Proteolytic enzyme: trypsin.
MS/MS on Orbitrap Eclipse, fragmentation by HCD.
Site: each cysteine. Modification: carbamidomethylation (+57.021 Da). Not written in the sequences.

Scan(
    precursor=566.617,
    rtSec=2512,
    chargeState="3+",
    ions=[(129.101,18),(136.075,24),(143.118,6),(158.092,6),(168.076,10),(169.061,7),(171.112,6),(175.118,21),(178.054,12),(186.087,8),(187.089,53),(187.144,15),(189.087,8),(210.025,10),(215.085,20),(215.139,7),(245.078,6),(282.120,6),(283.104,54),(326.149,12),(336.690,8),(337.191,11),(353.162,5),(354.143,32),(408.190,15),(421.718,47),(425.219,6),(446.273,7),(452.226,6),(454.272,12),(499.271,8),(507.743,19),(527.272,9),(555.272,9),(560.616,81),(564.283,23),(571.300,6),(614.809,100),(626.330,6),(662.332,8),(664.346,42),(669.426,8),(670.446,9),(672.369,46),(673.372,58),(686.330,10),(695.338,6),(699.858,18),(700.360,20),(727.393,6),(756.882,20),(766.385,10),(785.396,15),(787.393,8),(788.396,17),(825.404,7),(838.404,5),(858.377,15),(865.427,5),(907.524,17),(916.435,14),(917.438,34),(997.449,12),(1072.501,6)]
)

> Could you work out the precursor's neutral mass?
It comes to 1696.829 Da, via (m/z − 1.00728) × 3.

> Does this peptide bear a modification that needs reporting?
Modifications to report: none.

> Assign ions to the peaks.
* 175.118 = y1
* 421.718 = y6 2+
* 507.743 = y8 2+
* 564.283 = y9 2+
* 614.809 = y10 2+
* 664.346 = y11 2+
* 699.858 = y12 2+
* 756.882 = y13 2+
* 785.396 = y14 2+
* 186.087 = b2
* 499.271 = y4-NH3
* 662.332 = y5-NH3
* 825.404 = y6-NH3
* 997.449 = y8-NH3
* 555.272 = y9-H2O 2+
* 168.076 = b2-H2O
* 169.061 = b2-NH3
* 282.120 = b3-H2O
* 283.104 = b3-NH3
* 353.162 = b4-H2O
* 354.143 = b4-NH3
* 452.226 = b5-H2O
* 838.404 = b9-H2O
* 158.092 = a2
* 560.616 = precursor-H2O 3+
* 143.118 = internal AV-CO
* 171.112 = internal AV
* 187.144 = internal TL-CO
* 215.139 = internal TL
* 136.075 = imm Y
* 700.360 = y12 2+ iso1

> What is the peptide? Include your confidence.
QGNAVTLGDYYQGRR
Probability: 99%
Next best: n/a

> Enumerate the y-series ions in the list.
y1, y6, y8, y9, y10, y11, y12, y13 and y14.

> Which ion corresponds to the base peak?
The peak at m/z 614.809 is assigned to y10 2+, which represents the last 10 residues (TLGDYYQGRR), charge 2+.